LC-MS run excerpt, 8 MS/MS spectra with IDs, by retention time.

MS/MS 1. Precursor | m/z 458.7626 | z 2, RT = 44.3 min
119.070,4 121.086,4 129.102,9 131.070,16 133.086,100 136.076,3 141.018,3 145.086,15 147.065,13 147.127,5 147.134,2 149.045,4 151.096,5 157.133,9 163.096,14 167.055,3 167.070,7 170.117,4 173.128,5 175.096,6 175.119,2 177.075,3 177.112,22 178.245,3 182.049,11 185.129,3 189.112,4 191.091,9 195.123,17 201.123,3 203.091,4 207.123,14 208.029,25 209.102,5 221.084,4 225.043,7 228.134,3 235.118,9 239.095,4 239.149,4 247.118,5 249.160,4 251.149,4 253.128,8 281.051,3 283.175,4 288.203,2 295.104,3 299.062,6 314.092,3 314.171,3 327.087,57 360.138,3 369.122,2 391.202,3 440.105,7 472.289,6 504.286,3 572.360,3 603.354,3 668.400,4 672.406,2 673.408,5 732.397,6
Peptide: ALEVIM[+15.9949]PK (90%)
Modifications: oxidation on M6 | Calculated mass: 915.5099 Da | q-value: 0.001 | Order not shown by the fragments: A1-L2, M6-K8
Annotated peaks:
119.070,4 [?] 121.086,4 [?] 129.102,9 [y1-H2O] 131.070,16 [?] 133.086,100 [?] 136.076,3 [?] 141.018,3 [?] 145.086,15 [?] 147.065,13 [?] 147.127,5 [?] 147.134,2 [?] 149.045,4 [?] 151.096,5 [?] 157.133,9 [a2] 163.096,14 [?] 167.055,3 [?] 167.070,7 [?] 170.117,4 [?] 173.128,5 [?] 175.096,6 [?] 175.119,2 [?] 177.075,3 [?] 177.112,22 [?] 178.245,3 [?] 182.049,11 [?] 185.129,3 [b2] 189.112,4 [?] 191.091,9 [?] 195.123,17 [?] 201.123,3 [?] 203.091,4 [?] 207.123,14 [?] 208.029,25 [?] 209.102,5 [?] 221.084,4 [?] 225.043,7 [?] 228.134,3 [?] 235.118,9 [?] 239.095,4 [?] 239.149,4 [?] 247.118,5 [?] 249.160,4 [?] 251.149,4 [?] 253.128,8 [?] 281.051,3 [?] 283.175,4 [?] 288.203,2 [?] 295.104,3 [?] 299.062,6 [?] 314.092,3 [?] 314.171,3 [b3] 327.087,57 [?] 360.138,3 [?] 369.122,2 [?] 391.202,3 [y3] 440.105,7 [?] 472.289,6 [?] 504.286,3 [y4] 572.360,3 [?] 603.354,3 [y5] 668.400,4 [y6-CH4SO] 672.406,2 [?] 673.408,5 [?] 732.397,6 [y6]

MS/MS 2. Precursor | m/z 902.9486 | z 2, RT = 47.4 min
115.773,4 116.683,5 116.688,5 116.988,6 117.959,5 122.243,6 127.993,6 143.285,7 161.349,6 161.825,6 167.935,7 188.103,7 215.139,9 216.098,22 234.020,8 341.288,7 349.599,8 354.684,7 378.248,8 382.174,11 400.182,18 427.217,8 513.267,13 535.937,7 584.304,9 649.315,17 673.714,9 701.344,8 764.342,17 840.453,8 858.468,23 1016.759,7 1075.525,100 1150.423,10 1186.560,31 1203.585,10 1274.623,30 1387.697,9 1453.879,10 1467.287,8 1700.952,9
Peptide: NTTTLAQPLTDTAADSGK (90%)
Modifications: none | Calculated mass: 1803.8850 Da | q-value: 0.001 | Order not shown by the fragments: N1-T2, P8-T10, T12-K18
Annotated peaks:
115.773,4 [?] 116.683,5 [?] 116.688,5 [?] 116.988,6 [?] 117.959,5 [?] 122.243,6 [?] 127.993,6 [?] 143.285,7 [?] 161.349,6 [?] 161.825,6 [?] 167.935,7 [?] 188.103,7 [a2] 215.139,9 [int. TL] 216.098,22 [b2] 234.020,8 [?] 341.288,7 [?] 349.599,8 [?] 354.684,7 [?] 378.248,8 [?] 382.174,11 [?] 400.182,18 [b4-H2O] 427.217,8 [int. PLTD] 513.267,13 [b5-H2O] 535.937,7 [?] 584.304,9 [b6-H2O] 649.315,17 [y7] 673.714,9 [?] 701.344,8 [?] 764.342,17 [y8] 840.453,8 [?] 858.468,23 [?] 1016.759,7 [?] 1075.525,100 [y11] 1150.423,10 [?] 1186.560,31 [y12-NH3] 1203.585,10 [y12] 1274.623,30 [y13] 1387.697,9 [y14] 1453.879,10 [?] 1467.287,8 [?] 1700.952,9 [?]

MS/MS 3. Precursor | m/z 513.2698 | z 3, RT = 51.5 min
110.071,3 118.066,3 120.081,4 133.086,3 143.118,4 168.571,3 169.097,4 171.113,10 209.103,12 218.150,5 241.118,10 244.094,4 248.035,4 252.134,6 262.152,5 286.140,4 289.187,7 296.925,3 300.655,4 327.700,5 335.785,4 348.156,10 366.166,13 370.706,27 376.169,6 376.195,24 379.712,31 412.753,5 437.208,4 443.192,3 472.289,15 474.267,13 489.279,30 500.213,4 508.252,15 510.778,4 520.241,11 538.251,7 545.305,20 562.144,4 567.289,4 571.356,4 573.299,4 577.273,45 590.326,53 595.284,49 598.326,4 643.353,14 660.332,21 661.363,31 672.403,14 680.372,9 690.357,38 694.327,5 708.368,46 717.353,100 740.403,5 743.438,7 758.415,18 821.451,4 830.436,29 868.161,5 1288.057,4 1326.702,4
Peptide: HALDASILGDAGQAAK (99%)
Modifications: none | Calculated mass: 1536.7896 Da | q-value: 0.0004 | Order not shown by the fragments: H1-A2, L3-A5, G12-Q13, A15-K16
Annotated peaks:
110.071,3 [immonium H] 118.066,3 [?] 120.081,4 [?] 133.086,3 [?] 143.118,4 [int. LG-CO] 168.571,3 [?] 169.097,4 [?] 171.113,10 [int. LG] 209.103,12 [b2] 218.150,5 [y2] 241.118,10 [?] 244.094,4 [int. GDA] 248.035,4 [?] 252.134,6 [?] 262.152,5 [?] 286.140,4 [int. LGD] 289.187,7 [y3] 296.925,3 [?] 300.655,4 [?] 327.700,5 [?] 335.785,4 [?] 348.156,10 [?] 366.166,13 [?] 370.706,27 [?] 376.169,6 [?] 376.195,24 [?] 379.712,31 [?] 412.753,5 [?] 437.208,4 [?] 443.192,3 [?] 472.289,15 [?] 474.267,13 [y5] 489.279,30 [?] 500.213,4 [?] 508.252,15 [b5] 510.778,4 [?] 520.241,11 [?] 538.251,7 [?] 545.305,20 [y6] 562.144,4 [?] 567.289,4 [a6] 571.356,4 [?] 573.299,4 [?] 577.273,45 [b6-H2O] 590.326,53 [?] 595.284,49 [b6] 598.326,4 [?] 643.353,14 [?] 660.332,21 [y7] 661.363,31 [?] 672.403,14 [?] 680.372,9 [a7] 690.357,38 [b7-H2O] 694.327,5 [?] 708.368,46 [b7] 717.353,100 [y8] 740.403,5 [?] 743.438,7 [?] 758.415,18 [?] 821.451,4 [b8] 830.436,29 [y9] 868.161,5 [?] 1288.057,4 [?] 1326.702,4 [?]

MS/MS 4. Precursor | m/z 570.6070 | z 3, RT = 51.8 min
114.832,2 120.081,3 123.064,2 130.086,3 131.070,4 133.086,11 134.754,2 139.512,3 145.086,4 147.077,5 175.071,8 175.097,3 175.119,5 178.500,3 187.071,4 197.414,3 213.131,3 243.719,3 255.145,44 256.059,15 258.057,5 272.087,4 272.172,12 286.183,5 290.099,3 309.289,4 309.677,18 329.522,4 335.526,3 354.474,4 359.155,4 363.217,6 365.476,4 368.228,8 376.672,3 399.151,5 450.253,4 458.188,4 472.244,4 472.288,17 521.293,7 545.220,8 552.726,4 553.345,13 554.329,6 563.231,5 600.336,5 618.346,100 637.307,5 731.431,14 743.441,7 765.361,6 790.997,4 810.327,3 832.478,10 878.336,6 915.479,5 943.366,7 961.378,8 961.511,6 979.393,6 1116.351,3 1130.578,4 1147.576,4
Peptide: SSDSSVGEETLPSSSLK (99%)
Modifications: none | Calculated mass: 1708.8003 Da | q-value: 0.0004 | Order not shown by the fragments: S4-V6, G7-E9, S13-K17
Annotated peaks:
114.832,2 [?] 120.081,3 [?] 123.064,2 [?] 130.086,3 [y1-NH3] 131.070,4 [?] 133.086,11 [?] 134.754,2 [?] 139.512,3 [?] 145.086,4 [?] 147.077,5 [a2] 175.071,8 [b2] 175.097,3 [?] 175.119,5 [?] 178.500,3 [?] 187.071,4 [int. GE] 197.414,3 [?] 213.131,3 [?] 243.719,3 [?] 255.145,44 [?] 256.059,15 [?] 258.057,5 [?] 272.087,4 [b3-H2O] 272.172,12 [?] 286.183,5 [?] 290.099,3 [b3] 309.289,4 [?] 309.677,18 [y6^2] 329.522,4 [?] 335.526,3 [?] 354.474,4 [?] 359.155,4 [int. PSSS] 363.217,6 [?] 365.476,4 [?] 368.228,8 [?] 376.672,3 [?] 399.151,5 [?] 450.253,4 [?] 458.188,4 [?] 472.244,4 [int. PSSSL] 472.288,17 [?] 521.293,7 [y5] 545.220,8 [b6-H2O] 552.726,4 [?] 553.345,13 [?] 554.329,6 [?] 563.231,5 [b6] 600.336,5 [y6-H2O] 618.346,100 [y6] 637.307,5 [?] 731.431,14 [y7] 743.441,7 [?] 765.361,6 [?] 790.997,4 [?] 810.327,3 [?] 832.478,10 [y8] 878.336,6 [b9] 915.479,5 [?] 943.366,7 [?] 961.378,8 [b10-H2O] 961.511,6 [?] 979.393,6 [b10] 1116.351,3 [?] 1130.578,4 [?] 1147.576,4 [y11]

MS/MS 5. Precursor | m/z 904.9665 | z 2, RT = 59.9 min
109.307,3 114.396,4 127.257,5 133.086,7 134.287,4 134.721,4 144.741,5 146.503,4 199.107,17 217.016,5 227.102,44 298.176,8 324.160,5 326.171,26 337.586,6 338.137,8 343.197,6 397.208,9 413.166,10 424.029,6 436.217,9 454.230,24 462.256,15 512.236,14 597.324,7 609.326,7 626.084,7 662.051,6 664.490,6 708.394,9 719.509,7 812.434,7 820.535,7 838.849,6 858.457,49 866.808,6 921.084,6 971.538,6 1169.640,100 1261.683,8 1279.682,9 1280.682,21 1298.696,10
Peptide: GEPEVQPTLPEAVVTDK (90%)
Modifications: none | Calculated mass: 1807.9204 Da | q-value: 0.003 | Order not shown by the fragments: G1-E4, P7-T8, P10-V13, V14-K17
Annotated peaks:
109.307,3 [?] 114.396,4 [?] 127.257,5 [?] 133.086,7 [?] 134.287,4 [?] 134.721,4 [?] 144.741,5 [?] 146.503,4 [?] 199.107,17 [int. PT] 217.016,5 [?] 227.102,44 [int. EP] 298.176,8 [?] 324.160,5 [?] 326.171,26 [int. PEV] 337.586,6 [?] 338.137,8 [?] 343.197,6 [?] 397.208,9 [int. PEAV] 413.166,10 [b4] 424.029,6 [?] 436.217,9 [?] 454.230,24 [int. PEVQ] 462.256,15 [y4] 512.236,14 [b5] 597.324,7 [int. PEAVVT] 609.326,7 [int. PTLPEA] 626.084,7 [?] 662.051,6 [?] 664.490,6 [?] 708.394,9 [?] 719.509,7 [?] 812.434,7 [?] 820.535,7 [?] 838.849,6 [?] 858.457,49 [y8] 866.808,6 [?] 921.084,6 [?] 971.538,6 [y9] 1169.640,100 [y11] 1261.683,8 [?] 1279.682,9 [y12-H2O] 1280.682,21 [y12-NH3] 1298.696,10 [?]

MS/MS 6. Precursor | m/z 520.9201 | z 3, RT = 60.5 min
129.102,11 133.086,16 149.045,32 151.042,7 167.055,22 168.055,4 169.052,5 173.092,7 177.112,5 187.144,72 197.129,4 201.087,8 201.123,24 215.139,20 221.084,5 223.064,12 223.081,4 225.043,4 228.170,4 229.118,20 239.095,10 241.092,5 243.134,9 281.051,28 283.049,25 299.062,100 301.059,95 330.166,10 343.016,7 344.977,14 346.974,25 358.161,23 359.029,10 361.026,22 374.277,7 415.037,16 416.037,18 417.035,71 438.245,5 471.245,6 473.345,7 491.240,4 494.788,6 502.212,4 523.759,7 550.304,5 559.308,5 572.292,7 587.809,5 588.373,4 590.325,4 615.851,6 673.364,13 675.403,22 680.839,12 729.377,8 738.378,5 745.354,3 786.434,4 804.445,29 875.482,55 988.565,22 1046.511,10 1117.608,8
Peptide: AEADKPETETGKER (90%)
Modifications: none | Calculated mass: 1559.7427 Da | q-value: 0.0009 | Order not shown by the fragments: A3-D4, P6-E9, T10-R14
Annotated peaks:
129.102,11 [?] 133.086,16 [?] 149.045,32 [?] 151.042,7 [?] 167.055,22 [?] 168.055,4 [?] 169.052,5 [?] 173.092,7 [a2] 177.112,5 [?] 187.144,72 [?] 197.129,4 [?] 201.087,8 [b2] 201.123,24 [?] 215.139,20 [?] 221.084,5 [?] 223.064,12 [?] 223.081,4 [?] 225.043,4 [?] 228.170,4 [?] 229.118,20 [?] 239.095,10 [?] 241.092,5 [?] 243.134,9 [?] 281.051,28 [?] 283.049,25 [?] 299.062,100 [?] 301.059,95 [?] 330.166,10 [?] 343.016,7 [?] 344.977,14 [?] 346.974,25 [?] 358.161,23 [?] 359.029,10 [?] 361.026,22 [?] 374.277,7 [?] 415.037,16 [?] 416.037,18 [?] 417.035,71 [?] 438.245,5 [?] 471.245,6 [?] 473.345,7 [?] 491.240,4 [?] 494.788,6 [?] 502.212,4 [?] 523.759,7 [y9^2] 550.304,5 [?] 559.308,5 [?] 572.292,7 [?] 587.809,5 [y10^2] 588.373,4 [?] 590.325,4 [y5] 615.851,6 [?] 673.364,13 [?] 675.403,22 [?] 680.839,12 [y12^2] 729.377,8 [?] 738.378,5 [?] 745.354,3 [y13^2] 786.434,4 [?] 804.445,29 [?] 875.482,55 [?] 988.565,22 [?] 1046.511,10 [y9] 1117.608,8 [?]
Probably mixed in: TLDLEIAESDVKVK, charge 3, m/z 520.62; its peaks: 215.139 = b2, 330.166 = b3, 374.277 = y3, 473.345 = y4, 572.292 = b5, 588.373 = y5, 675.403 = y6, 804.445 = y7, 875.482 = y8, 988.565 = y9, 1117.608 = y10

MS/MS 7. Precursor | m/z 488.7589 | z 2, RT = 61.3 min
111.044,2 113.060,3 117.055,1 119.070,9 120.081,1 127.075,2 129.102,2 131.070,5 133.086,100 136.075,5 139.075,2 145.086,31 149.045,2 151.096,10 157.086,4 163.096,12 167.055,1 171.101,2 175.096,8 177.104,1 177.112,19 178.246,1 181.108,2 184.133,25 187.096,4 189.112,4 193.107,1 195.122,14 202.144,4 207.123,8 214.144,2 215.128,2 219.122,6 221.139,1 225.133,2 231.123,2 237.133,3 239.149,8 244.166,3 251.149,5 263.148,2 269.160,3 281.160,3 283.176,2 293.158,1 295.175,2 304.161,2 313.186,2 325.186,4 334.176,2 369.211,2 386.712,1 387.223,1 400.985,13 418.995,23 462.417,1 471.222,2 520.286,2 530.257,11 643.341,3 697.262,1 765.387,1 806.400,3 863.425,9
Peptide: IGYLPEER (90%)
Modifications: none | Calculated mass: 975.5025 Da | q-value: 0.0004 | Order not shown by the fragments: P5-E6, E7-R8
Annotated peaks:
111.044,2 [?] 113.060,3 [?] 117.055,1 [?] 119.070,9 [?] 120.081,1 [?] 127.075,2 [?] 129.102,2 [?] 131.070,5 [?] 133.086,100 [?] 136.075,5 [immonium Y] 139.075,2 [?] 145.086,31 [?] 149.045,2 [?] 151.096,10 [?] 157.086,4 [?] 163.096,12 [?] 167.055,1 [?] 171.101,2 [?] 175.096,8 [?] 177.104,1 [?] 177.112,19 [?] 178.246,1 [?] 181.108,2 [?] 184.133,25 [?] 187.096,4 [?] 189.112,4 [?] 193.107,1 [?] 195.122,14 [?] 202.144,4 [?] 207.123,8 [?] 214.144,2 [?] 215.128,2 [?] 219.122,6 [?] 221.139,1 [?] 225.133,2 [?] 231.123,2 [?] 237.133,3 [?] 239.149,8 [?] 244.166,3 [?] 251.149,5 [?] 263.148,2 [?] 269.160,3 [?] 281.160,3 [?] 283.176,2 [?] 293.158,1 [?] 295.175,2 [?] 304.161,2 [y2] 313.186,2 [?] 325.186,4 [?] 334.176,2 [b3] 369.211,2 [?] 386.712,1 [?] 387.223,1 [?] 400.985,13 [?] 418.995,23 [?] 462.417,1 [?] 471.222,2 [?] 520.286,2 [?] 530.257,11 [y4] 643.341,3 [y5] 697.262,1 [?] 765.387,1 [?] 806.400,3 [y6] 863.425,9 [y7]

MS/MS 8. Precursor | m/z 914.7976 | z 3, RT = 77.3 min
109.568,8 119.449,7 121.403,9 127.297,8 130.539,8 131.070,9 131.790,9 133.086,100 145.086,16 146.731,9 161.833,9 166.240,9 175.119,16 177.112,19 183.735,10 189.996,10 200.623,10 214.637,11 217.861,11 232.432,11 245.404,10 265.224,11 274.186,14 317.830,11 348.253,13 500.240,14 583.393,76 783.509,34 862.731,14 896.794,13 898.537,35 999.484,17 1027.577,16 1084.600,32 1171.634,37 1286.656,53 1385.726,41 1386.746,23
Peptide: VSVEENNQVASTVVDSGEDSLPVLVR (90%)
Modifications: none | Calculated mass: 2741.3719 Da | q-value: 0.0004 | Order not shown by the fragments: V1-V9, A10-V13, S20-L21, P22-L24
Annotated peaks:
109.568,8 [?] 119.449,7 [?] 121.403,9 [?] 127.297,8 [?] 130.539,8 [?] 131.070,9 [?] 131.790,9 [?] 133.086,100 [?] 145.086,16 [?] 146.731,9 [?] 161.833,9 [?] 166.240,9 [?] 175.119,16 [y1] 177.112,19 [?] 183.735,10 [?] 189.996,10 [?] 200.623,10 [?] 214.637,11 [?] 217.861,11 [?] 232.432,11 [?] 245.404,10 [?] 265.224,11 [?] 274.186,14 [y2] 317.830,11 [?] 348.253,13 [?] 500.240,14 [?] 583.393,76 [y5] 783.509,34 [y7] 862.731,14 [?] 896.794,13 [?] 898.537,35 [y8] 999.484,17 [b9] 1027.577,16 [y9] 1084.600,32 [y10] 1171.634,37 [y11] 1286.656,53 [y12] 1385.726,41 [y13] 1386.746,23 [?]

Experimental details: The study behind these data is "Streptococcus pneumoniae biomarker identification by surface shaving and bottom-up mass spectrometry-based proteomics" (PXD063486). Species of origin: Streptococcus pneumoniae. Surface proteomics of 11 genetically diverse clinical Streptococcus pneumoniae strains, selected by pan-genome analysis, to find species-specific protein and peptide biomarkers for diagnostics and treatment targets. Each strain was surface-shaved with trypsin in three biological replicates and analysed by label-free LC-MS/MS. The sample: strain: CCUG 17113; material: intact cells (surface-shaved peptides); medium: Columbia agar with 5% horse blood; time: 18 h (stationary phase); extract: trypsin surface shaving; method: Orbitrap Fusion Lumos, DDA. The protein sample was treated with trypsin for digestion.